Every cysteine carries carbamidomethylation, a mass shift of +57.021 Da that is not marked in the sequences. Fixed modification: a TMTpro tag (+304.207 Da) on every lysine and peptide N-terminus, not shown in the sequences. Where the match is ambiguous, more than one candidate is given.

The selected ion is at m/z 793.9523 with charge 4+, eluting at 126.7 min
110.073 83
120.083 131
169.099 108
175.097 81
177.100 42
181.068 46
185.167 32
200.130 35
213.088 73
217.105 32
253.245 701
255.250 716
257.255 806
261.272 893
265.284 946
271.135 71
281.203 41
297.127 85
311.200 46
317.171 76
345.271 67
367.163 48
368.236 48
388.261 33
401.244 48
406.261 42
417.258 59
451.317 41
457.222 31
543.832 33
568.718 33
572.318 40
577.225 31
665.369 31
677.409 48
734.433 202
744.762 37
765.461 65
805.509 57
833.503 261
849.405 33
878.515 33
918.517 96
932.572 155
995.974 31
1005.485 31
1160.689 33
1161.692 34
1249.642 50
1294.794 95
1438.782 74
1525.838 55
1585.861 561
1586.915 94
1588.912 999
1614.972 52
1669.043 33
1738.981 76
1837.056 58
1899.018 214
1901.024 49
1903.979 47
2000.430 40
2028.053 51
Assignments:
* 406.26 = b1
* 451.32 = y1
* 677.41 = b4
* 734.43 = b5
* 805.51 = a6
* 833.50 = b6
* 932.57 = b7
* 1160.69 = b9
* 1161.69 = b9 isotope
* 1588.91 = b13
* 1738.98 = y10-CH4SO
Hits:
* TIGTGVVIDIPAM[Oxidation]TEEDKNIK (0.90)
PTMs: oxidation on M13
Molecular formula: C121[13C]21H241N27[15N]6O44S
Monoisotopic mass: 3171.7883 Da
Cleavages seen: 8 of 20
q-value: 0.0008

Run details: The sample material stems from Cricetulus griseus. Recorded for this sample: run type: fraction series; strain: CHO-K1 GS; material: cells; extract: tryptic peptides, high pH reversed-phase fraction; fraction: fraction 3. Enzyme used for proteolysis: trypsin. Recorded on timsTOF Pro.